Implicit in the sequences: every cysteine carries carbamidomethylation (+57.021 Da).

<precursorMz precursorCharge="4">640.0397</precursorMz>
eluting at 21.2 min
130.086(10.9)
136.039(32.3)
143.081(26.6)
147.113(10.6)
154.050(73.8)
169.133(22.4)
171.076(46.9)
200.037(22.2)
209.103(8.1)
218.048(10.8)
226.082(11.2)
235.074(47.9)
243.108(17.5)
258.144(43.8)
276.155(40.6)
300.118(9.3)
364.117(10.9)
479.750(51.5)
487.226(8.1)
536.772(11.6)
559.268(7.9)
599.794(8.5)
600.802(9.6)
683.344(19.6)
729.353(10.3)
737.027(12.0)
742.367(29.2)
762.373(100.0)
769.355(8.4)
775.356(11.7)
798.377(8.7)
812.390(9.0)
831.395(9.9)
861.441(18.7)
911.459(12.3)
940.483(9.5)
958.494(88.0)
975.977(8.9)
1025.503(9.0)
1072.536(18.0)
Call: SM(+15.99)ESLRQDS(+79.97)LNQNPVSQRDEK
ID confidence: 0.55
Alternative assignments: SM(+15.99)ES(+79.97)LRQDSLNQNPVSQRDEK 0.30; other 0.15
Too few site-determining ions to place the modification firmly.
From protein: Glutamate receptor ionotropic, NMDA 2A (Grin2a, P35436) | Protein's organism: Mus musculus
Identified fragments, taking the likeliest candidate: y6 = 762.373; y8 = 958.494; y8++ = 479.750; b2 = 235.074; b2-CH4SO = 171.076; y2-H2O = 258.144; y2 = 276.155; internal PVSQRD = 683.344; y7 = 861.441; y9 = 1072.536; internal NQ = 243.108; y9++ = 536.772; b3 = 364.117; y1-NH3 = 130.086; y1 = 147.113; y10++ = 600.802; y8-H2O = 940.483; b3-CH4SO = 300.118; internal SQRD = 487.226

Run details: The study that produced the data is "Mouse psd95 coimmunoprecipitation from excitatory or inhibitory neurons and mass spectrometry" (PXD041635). Organism: Mus musculus. Experimental condition: genotype: PSD95-GFP knock-in, Cre in vGAT inhibitory neurons; neuron type: inhibitory; extract: GFP nanobody pull-down of PSD95 complexes. The digest was prepared with trypsin. Note that the data were acquired on LTQ with HCD fragmentation.